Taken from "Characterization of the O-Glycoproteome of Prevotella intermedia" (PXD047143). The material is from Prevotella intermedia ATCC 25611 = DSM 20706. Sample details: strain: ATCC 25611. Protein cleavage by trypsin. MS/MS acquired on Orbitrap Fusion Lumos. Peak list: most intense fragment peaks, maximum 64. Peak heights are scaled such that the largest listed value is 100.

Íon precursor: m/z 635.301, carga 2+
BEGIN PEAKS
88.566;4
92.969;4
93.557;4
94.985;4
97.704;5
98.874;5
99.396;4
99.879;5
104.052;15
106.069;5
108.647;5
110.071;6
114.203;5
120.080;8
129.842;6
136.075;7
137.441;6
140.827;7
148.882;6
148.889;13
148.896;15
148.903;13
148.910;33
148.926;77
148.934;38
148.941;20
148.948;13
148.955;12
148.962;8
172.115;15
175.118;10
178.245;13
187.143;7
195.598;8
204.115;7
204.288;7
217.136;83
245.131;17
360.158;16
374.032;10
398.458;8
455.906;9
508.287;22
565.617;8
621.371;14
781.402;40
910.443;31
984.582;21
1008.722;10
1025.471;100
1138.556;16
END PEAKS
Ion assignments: 104.052: M immonium | 136.075: Y immonium | 175.118: y1 | 217.136: a2 | 245.131: b2 | 360.158: b3 | 508.287: y4 | 621.371: y5 | 781.402: y6 | 910.443: y7 | 1025.471: y8 | 1138.556: y9
Top hit: MLDEC[+57.0215]IGYLR
Estimated probability: 0.99
Mods: carbamidomethylation on C5 | Explained intensity: 45% | Cleavages seen: 7 of 9 | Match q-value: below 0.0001 | Observed mass: 1268.587 Da | Stretches of unproven order: G7-L9